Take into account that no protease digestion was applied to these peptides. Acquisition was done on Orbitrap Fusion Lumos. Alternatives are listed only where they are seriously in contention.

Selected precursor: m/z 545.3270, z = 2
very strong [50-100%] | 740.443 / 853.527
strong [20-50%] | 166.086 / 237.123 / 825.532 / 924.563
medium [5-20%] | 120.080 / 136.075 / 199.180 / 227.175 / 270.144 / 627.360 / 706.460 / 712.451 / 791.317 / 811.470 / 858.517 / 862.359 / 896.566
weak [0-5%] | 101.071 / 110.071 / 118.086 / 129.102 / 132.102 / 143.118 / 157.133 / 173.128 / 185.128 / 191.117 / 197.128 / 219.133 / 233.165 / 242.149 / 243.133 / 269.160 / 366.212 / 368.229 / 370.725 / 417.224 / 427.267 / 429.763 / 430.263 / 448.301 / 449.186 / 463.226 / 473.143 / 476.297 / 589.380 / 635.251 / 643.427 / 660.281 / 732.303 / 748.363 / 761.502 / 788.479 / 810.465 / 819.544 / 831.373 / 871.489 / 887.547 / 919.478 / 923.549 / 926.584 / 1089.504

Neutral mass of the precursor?
(m/z − 1.00728) × 2 = 1088.639 Da.

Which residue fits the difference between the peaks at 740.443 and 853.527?
Peak-to-peak difference 113.084; matches leucine or isoleucine (L/I), residue mass 113.084.

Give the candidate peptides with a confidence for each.
YPRPLLIAF
Estimated probability: 99%

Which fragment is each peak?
{"166.09": "y1", "237.12": "y2", "926.58": "y8", "417.22": "b3", "627.36": "b5", "740.44": "b6", "370.73": "b6^2+", "853.53": "b7", "427.27": "b7^2+", "924.56": "b8", "712.45": "a6", "825.53": "a7", "896.57": "a8", "157.13": "internal IA-CO", "185.13": "internal IA", "199.18": "internal LL-CO", "227.18": "internal LL", "120.08": "imm F", "136.08": "imm Y"}

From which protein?
Protein orai-2 (ORAI2, Q96SN7, Homo sapiens), residues 89 to 97.

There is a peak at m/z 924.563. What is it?
m/z 924.563 is b8: the first 8 residues (YPRPLLIA), charge 1+.